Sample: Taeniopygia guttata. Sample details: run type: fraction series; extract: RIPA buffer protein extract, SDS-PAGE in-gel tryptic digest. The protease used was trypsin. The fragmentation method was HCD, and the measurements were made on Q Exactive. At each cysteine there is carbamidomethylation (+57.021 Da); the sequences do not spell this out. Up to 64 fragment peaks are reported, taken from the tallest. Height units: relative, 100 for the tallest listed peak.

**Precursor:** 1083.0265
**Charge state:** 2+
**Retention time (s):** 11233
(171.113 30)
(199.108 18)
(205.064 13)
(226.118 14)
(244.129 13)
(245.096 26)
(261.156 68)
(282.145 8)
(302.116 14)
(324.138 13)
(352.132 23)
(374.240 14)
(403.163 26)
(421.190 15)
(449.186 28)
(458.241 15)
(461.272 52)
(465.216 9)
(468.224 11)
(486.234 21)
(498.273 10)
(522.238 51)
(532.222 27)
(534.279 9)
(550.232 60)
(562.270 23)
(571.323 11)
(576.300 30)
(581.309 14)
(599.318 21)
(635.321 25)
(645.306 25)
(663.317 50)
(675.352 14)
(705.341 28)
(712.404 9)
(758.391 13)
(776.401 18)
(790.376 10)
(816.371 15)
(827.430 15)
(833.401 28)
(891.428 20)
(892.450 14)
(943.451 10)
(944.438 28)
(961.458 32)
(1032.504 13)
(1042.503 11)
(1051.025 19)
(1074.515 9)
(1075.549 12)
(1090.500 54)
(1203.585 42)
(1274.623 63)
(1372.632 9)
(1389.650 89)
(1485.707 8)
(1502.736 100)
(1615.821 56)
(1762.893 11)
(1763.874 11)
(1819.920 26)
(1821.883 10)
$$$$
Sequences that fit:
1. TPM[Oxidation]GFILDALEQQEDSINK (confidence 99%)
Calculated mass: 2164.0358 Da
Mass error: +1.2 ppm
Bond coverage: 17 of 18
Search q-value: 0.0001
Organism: Taeniopygia guttata
Observed mass: 2164.038 Da
Fragment assignments: 1502.736 y13 | 1389.650 y12 | 261.156 y2 | 1274.623 y11 | 550.232 b5 | 1615.821 y14 | 1090.500 y9 | 461.272 y4 | 522.238 a5 | 663.317 b6 | 1203.585 y10 | 961.458 y8 | 171.113 a2 | 576.300 y5 | 705.341 y6 | 449.186 PM[Oxidation]GF internal | 833.401 y7 | 532.222 b5-H2O | 403.163 b4 | 245.096 PM[Oxidation] internal | 1819.920 y16 | 635.321 a6 | 645.306 b6-H2O | 352.132 M[Oxidation]GF internal | 562.270 PM[Oxidation]GFI internal | 486.234 b5-CH4SO | 599.318 b6-CH4SO | 891.428 b8 | 1051.025 precursor-CH4SO^2 | 199.108 b2 | 776.401 b7 | 816.371 y7-NH3 | 827.430 b8-CH4SO | 675.352 PM[Oxidation]GFIL internal | 374.240 y3 | 302.116 PM[Oxidation]G internal | 758.391 b7-H2O | 1032.504 y18^2 | 244.129 y2-NH3 | 205.064 M[Oxidation]G internal | 1075.549 b10 | 1762.893 y15 | 943.451 y8-H2O | 712.404 b7-CH4SO | 465.216 M[Oxidation]GFI internal | 1372.632 y12-NH3 | 1074.515 precursor-NH3^2 | 1485.707 y13-NH3 | 282.145 b3-CH4SO